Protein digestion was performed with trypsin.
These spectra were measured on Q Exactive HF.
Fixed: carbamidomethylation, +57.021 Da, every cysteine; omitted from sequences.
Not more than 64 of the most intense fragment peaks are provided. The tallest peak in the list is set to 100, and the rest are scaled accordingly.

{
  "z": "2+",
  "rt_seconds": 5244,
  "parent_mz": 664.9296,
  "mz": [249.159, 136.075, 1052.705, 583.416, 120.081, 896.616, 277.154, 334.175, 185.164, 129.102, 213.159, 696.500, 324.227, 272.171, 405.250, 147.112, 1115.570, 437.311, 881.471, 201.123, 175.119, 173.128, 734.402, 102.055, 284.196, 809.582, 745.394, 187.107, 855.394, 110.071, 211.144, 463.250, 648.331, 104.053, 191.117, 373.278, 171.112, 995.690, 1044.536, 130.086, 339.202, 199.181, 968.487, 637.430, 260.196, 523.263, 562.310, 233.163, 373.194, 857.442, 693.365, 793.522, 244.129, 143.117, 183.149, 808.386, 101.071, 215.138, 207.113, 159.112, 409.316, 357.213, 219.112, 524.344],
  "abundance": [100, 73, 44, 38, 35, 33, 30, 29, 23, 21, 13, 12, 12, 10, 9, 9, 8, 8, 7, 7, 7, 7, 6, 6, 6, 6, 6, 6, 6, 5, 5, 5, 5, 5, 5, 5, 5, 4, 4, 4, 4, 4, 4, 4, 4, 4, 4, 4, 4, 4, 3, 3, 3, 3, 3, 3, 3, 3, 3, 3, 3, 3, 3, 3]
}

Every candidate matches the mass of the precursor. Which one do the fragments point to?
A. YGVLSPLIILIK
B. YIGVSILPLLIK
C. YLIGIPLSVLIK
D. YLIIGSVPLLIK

Best fit: B
Matched fragment ions of the b and y series: 5 for A, 11 for B, 5 for C and 6 for D.

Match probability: 0.99
Peak annotations: 147.112 -> y_1, 260.196 -> y_2, 373.278 -> y_3, 583.416 -> y_5, 696.500 -> y_6, 809.582 -> y_7, 896.616 -> y_8, 995.690 -> y_9, 1052.705 -> y_10, 277.154 -> b_2, 334.175 -> b_3, 129.102 -> y_1-18, 130.086 -> y_1-17, 249.159 -> a_2, 143.117 -> int. IG-28, 159.112 -> int. VS-28, 171.112 -> int. IG, 173.128 -> int. SI-28, 183.149 -> int. LP-28, 187.107 -> int. VS, 201.123 -> int. SI, 211.144 -> int. LP, 244.129 -> int. GVS, 324.227 -> int. ILP, 357.213 -> int. IGVS, 437.311 -> int. ILPL, 136.075 -> imm Y